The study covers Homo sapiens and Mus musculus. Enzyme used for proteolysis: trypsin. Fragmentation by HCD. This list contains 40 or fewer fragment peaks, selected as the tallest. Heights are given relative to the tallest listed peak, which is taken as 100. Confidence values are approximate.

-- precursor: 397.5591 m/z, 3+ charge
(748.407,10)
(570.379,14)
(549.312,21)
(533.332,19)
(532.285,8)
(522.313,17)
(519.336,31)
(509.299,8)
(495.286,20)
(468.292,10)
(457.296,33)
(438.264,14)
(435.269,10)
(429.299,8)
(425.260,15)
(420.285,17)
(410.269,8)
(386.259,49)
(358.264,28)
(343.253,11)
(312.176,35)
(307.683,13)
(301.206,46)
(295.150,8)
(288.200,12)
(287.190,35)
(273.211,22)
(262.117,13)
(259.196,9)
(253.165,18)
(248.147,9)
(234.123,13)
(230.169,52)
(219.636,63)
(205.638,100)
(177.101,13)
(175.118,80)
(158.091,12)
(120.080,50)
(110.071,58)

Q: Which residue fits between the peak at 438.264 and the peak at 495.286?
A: Taking the difference yields 57.022, in agreement with glycine (G), residue mass 57.021.

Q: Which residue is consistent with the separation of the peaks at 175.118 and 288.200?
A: A difference of 113.082 is observed; it matches leucine or isoleucine (L/I), residue mass 113.084.

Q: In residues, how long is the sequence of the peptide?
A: 8 residues.

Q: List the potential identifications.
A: [+229.1629]-AHGFNFIR
ID confidence: 99%

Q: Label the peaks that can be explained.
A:
y1: 175.118
y2: 288.200
y3: 435.269
y4: 549.312
b1: 301.206
b2: 438.264
b2++: 219.636
b3: 495.286
b3++: 248.147
y1-NH3: 158.091
y4-NH3: 532.285
a1: 273.211
a2: 410.269
internal-FN-CO: 234.123
internal-FN: 262.117
Imm-H: 110.071
Imm-F: 120.080
tag ion: 230.169